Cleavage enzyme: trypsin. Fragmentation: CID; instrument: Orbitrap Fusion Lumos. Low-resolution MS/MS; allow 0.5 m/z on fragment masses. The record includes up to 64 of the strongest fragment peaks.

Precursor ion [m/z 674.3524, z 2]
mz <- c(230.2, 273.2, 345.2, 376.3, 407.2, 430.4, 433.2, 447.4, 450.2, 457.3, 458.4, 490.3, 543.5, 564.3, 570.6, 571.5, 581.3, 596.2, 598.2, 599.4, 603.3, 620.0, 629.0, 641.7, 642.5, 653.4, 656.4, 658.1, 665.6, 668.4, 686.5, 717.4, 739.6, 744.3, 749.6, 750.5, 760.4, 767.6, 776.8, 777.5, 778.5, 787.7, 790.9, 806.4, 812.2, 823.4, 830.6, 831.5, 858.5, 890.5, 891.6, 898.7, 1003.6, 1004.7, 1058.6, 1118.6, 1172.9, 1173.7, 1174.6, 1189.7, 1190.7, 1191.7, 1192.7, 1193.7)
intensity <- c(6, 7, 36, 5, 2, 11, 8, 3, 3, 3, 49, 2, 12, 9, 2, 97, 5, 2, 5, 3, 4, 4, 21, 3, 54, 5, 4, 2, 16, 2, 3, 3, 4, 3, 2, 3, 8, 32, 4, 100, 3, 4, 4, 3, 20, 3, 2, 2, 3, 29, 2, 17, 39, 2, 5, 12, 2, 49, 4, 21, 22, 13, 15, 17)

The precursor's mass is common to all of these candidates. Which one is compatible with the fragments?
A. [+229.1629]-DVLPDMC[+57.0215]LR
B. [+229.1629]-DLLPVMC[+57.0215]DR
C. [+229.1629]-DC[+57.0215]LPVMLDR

Selected: B, [+229.1629]-DLLPVMC[+57.0215]DR. The matched b and y ions number 4 for A, 13 for B and 4 for C.

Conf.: 99%
Ion assignments:
ion	m/z
y6	777.5
b3	571.5
b2	458.4
b8	1173.7
y8	1003.6
b1	345.2
b5	767.6
y7	890.5
b6	898.7
prec-H2O^2	665.6
a3	543.5
a2	430.4
y4-NH3	564.3
y6-NH3	760.4
y3-NH3	433.2
y2-NH3	273.2
y4	581.3
b7	1058.6
a5	739.6
b8 M+1	1174.6
y6 M+1	778.5
y3	450.2
b4	668.4
b5-H2O	749.6
y7 M+1	891.6
y8 M+1	1004.7